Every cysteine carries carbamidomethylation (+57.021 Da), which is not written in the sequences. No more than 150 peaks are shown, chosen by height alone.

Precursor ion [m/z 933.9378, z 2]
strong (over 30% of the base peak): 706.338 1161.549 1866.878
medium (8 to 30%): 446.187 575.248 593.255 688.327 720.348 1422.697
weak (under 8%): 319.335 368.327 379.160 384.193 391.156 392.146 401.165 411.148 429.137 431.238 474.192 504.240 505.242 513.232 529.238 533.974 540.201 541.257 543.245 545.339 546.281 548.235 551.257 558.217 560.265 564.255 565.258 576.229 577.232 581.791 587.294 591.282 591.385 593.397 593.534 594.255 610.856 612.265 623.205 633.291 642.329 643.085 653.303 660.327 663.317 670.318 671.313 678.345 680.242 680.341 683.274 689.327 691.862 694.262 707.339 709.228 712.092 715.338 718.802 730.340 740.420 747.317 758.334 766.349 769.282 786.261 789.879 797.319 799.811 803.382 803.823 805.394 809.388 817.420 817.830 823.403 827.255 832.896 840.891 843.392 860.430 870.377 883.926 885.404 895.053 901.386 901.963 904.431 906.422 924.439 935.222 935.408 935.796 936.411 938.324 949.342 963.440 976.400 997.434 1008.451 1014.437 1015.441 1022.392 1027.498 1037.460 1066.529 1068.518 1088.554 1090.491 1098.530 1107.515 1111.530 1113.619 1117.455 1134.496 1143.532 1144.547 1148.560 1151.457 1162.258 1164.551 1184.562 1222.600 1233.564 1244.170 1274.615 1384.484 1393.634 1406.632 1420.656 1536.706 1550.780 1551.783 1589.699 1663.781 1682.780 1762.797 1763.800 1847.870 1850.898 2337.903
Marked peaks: y5 = 546.281 | y7 +SS = 720.348 | y8 +W = 906.422 | y9 +G = 963.440 | y11 +PT = 1161.549 | y12 +I = 1274.615 | y15²⁺ +NEF = 832.896 | b4 = 446.187 | b5 +F = 593.255 | b6 +I = 706.338 | b7 +P = 803.382 | b8 +T = 904.431 | b13 = 1420.656 | y11-H2O = 1143.532 | b5-H2O = 575.248 | b5-NH3 = 576.229 | b6-H2O = 688.327 | b15-NH3 = 1589.699 | a5 = 565.258 | p = 1866.878 | NEF internal = 391.156 | NEFI internal = 504.240 | PTGWS internal = 529.238 | NEFI internal+i = 505.242 | b5-NH3+i = 577.232 | b5+i = 594.255 | b6-H2O+i = 689.327 | b6+i = 707.339
Assignment: TTNEFIPTGWSSVDANK
Reliability: firm, 99%
Mods: none; Formula: C82H123N21O29; Calculated monoisotopic mass: 1865.8796 Da; Mass error: -9.9 ppm; Share of listed intensity explained: 66%; Cleavages seen: 10 of 16; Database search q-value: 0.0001; Protein: ubiquitinyl hydrolase 1 (PDIGIT_LOCUS10732, A0A9W4ULP4); Residues: 1151-1167; Organism: Periconia digitata; Precursor neutral mass: 1865.861 Da

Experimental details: Sample organism: Periconia digitata. Conditions of this sample: strain: Y3 (CNCM I-4278); material: mycelium. Cleaved with trypsin. The data come from timsTOF Pro.